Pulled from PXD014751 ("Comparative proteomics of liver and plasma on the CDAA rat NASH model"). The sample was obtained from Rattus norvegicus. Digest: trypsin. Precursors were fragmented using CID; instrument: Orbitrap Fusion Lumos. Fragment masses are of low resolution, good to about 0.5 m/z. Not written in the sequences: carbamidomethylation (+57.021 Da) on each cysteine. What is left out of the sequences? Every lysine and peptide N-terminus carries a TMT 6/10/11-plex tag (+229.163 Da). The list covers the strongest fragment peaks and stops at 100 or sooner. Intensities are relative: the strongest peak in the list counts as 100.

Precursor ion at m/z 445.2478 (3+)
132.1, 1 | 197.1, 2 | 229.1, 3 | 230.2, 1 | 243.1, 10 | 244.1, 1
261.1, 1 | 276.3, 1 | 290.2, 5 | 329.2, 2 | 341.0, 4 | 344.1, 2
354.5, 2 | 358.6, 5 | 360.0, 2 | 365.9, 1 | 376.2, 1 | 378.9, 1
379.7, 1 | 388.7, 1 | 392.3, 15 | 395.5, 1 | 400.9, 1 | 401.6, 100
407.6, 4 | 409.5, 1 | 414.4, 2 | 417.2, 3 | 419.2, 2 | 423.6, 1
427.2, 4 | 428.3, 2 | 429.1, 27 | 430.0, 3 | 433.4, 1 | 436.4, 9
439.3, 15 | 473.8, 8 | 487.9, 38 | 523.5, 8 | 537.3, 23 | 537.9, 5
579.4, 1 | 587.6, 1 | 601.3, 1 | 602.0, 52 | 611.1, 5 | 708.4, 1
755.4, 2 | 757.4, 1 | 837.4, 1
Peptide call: VLHEEHVEL - 0.99
Modified residues: only the fixed ones | Formula: C57[13C]4H97N14[15N]O18 | Monoisotopic mass: 1332.7241 Da | Error: -1.9 ppm | Explained intensity: 64% | Bond coverage: 5 of 8 | Protein's organism: Rattus norvegicus | Precursor neutral mass: 1332.722 Da | Specificity: one end was not made by the enzyme | Stretches of unproven order: L2-H3, E4-H6
Matched peaks: y6 (755.4), b1 (329.2), b3^2 (290.2), b6^2 (487.9), b7^2 (537.3), b8^2 (602.0), b8^3 (401.6), y2-H2O (243.1), p-H2O^3 (439.3)